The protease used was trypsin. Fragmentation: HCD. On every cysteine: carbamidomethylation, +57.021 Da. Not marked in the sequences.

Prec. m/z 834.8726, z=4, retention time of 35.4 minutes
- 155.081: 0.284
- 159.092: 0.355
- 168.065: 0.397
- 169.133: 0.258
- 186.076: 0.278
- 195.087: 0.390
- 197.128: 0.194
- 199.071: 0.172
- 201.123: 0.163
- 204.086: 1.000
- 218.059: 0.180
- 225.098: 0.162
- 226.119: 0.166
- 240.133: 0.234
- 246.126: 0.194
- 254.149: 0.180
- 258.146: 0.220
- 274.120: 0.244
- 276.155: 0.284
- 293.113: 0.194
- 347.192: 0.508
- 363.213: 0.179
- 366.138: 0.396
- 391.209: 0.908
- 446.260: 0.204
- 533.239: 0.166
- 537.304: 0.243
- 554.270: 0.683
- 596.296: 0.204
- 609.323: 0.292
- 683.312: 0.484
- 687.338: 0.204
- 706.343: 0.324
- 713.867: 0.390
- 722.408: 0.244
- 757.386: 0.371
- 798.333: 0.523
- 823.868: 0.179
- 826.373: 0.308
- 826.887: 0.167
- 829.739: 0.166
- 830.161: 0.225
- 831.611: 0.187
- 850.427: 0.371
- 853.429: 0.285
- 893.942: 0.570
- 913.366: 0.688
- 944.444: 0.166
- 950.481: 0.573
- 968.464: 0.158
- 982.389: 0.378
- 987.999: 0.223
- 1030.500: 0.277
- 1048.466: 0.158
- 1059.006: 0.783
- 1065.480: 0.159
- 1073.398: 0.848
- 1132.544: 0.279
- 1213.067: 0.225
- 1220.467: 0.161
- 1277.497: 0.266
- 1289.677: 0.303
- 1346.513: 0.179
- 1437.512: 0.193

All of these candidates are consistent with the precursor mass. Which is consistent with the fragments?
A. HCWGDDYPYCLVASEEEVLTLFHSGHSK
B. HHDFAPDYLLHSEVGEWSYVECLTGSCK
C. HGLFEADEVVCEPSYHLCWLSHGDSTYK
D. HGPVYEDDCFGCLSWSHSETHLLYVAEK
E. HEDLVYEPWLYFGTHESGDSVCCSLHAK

Answer: D
The number of matched b and y ions is 1 for A, 1 for B, 1 for C, 28 for D and 1 for E.

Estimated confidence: confident
Fragment assignments:
m/z 155.081: GP internal
m/z 159.092: imm(W)
m/z 169.133: PV-CO internal
m/z 195.087: b2
m/z 197.128: PV internal
m/z 201.123: LS internal
m/z 218.059: GC internal
m/z 225.098: SH internal
m/z 246.126: CL-CO internal
m/z 254.149: GPV internal
m/z 258.146: y2-H2O
m/z 274.120: CL internal
m/z 276.155: y2
m/z 293.113: YE internal
m/z 347.192: y3
m/z 363.213: a4
m/z 391.209: b4
m/z 446.260: y4
m/z 537.304: y9(2+)
m/z 554.270: b5
m/z 596.296: y15(3+)
m/z 609.323: y5
m/z 683.312: b6
m/z 687.338: y17(3+)
m/z 706.343: y18(3+)
m/z 713.867: y12(2+)
m/z 722.408: y6
m/z 757.386: y13(2+)
m/z 798.333: b7
m/z 850.427: y14(2+)
m/z 893.942: y15(2+)
m/z 913.366: b8
m/z 950.481: y16(2+)
m/z 1030.500: y17(2+)
m/z 1059.006: y18(2+)
m/z 1073.398: b9
m/z 1132.544: y19(2+)
m/z 1220.467: b10
m/z 1277.497: b11
m/z 1289.677: y11
m/z 1437.512: b12